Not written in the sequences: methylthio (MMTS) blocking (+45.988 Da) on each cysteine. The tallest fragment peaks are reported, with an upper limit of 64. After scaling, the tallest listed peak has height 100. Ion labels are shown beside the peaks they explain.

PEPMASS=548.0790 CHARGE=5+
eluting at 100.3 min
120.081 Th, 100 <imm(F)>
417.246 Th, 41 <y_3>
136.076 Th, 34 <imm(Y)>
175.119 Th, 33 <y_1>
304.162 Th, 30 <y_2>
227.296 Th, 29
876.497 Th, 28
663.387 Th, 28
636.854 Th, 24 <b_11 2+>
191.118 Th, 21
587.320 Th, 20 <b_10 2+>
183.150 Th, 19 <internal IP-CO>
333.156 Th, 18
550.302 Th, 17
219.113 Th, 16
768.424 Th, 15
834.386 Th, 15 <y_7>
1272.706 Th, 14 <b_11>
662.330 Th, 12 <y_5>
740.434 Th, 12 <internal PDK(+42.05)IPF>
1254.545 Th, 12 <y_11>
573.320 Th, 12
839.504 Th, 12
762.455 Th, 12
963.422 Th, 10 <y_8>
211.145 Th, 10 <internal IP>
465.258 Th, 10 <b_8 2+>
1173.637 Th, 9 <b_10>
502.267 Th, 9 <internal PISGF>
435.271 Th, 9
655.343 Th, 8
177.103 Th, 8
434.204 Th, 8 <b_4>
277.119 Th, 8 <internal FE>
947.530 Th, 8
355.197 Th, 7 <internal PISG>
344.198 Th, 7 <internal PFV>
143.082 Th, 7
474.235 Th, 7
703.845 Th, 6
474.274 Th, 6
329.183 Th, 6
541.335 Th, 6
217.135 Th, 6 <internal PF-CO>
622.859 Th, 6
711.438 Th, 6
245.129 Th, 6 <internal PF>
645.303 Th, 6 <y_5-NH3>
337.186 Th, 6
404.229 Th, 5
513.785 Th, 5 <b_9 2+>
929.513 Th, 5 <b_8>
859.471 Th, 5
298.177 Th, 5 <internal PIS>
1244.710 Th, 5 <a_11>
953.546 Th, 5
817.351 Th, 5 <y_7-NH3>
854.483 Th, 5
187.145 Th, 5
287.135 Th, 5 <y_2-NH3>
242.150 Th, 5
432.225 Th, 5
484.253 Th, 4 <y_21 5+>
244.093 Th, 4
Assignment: VGYNPDK(+42.05)IPFVPISGFEGDNMIER
Confidence in the match: 0.85
Also possible: anything else 0.15
Modified residues: trimethylation on K7
Precursor mass error: -1.6 ppm
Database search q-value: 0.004

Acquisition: Sample from Arabidopsis thaliana. Sample conditions: strain: Col-0; material: seedlings, 7-day-old; extract: streptavidin pull-down of biotinylated proteins, on-bead trypsin digest. Digested with trypsin. Fragment spectra were generated by HCD and measured on Orbitrap Exploris 480.